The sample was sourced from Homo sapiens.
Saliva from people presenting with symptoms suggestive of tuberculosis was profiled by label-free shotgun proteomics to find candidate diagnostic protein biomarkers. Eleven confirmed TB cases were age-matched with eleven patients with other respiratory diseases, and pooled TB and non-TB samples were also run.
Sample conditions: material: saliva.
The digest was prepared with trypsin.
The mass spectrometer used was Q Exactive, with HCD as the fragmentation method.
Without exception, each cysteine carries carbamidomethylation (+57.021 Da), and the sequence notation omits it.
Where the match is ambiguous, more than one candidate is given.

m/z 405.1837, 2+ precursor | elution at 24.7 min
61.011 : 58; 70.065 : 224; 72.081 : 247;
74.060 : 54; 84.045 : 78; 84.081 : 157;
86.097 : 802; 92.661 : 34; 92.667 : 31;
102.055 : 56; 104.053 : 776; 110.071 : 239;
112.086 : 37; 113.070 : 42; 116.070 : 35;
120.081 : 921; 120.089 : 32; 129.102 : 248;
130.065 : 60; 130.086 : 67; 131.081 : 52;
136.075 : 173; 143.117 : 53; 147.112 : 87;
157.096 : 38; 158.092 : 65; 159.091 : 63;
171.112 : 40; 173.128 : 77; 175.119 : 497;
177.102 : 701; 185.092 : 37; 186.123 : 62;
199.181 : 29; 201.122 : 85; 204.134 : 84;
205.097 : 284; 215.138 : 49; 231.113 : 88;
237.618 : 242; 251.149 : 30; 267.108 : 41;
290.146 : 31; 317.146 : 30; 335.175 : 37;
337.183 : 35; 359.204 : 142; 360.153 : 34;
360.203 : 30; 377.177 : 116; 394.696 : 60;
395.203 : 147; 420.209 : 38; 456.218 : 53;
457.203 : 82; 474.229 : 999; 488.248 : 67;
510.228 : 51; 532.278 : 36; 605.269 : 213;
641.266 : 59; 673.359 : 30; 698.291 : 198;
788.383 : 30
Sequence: GFMPSDR
Match probability: 0.98
Modified residues: none | Chemical formula: C34H52N10O11S | Error: -1.1 ppm | Cleavages seen: 5 of 6 | Cleavage: one end was not made by the enzyme
Identified fragments: 70.065 Imm-P, 104.053 Imm-M, 112.086 Imm-R-NH3, 120.081 Imm-F, 157.096 PS-CO internal, 158.092 y1-NH3, 175.119 y1, 177.102 a2, 185.092 PS internal, 205.097 b2, 237.618 y4^2, 290.146 y2, 360.153 y3-NH3, 377.177 y3, 456.218 y4-H2O, 457.203 y4-NH3, 474.229 y4, 605.269 y5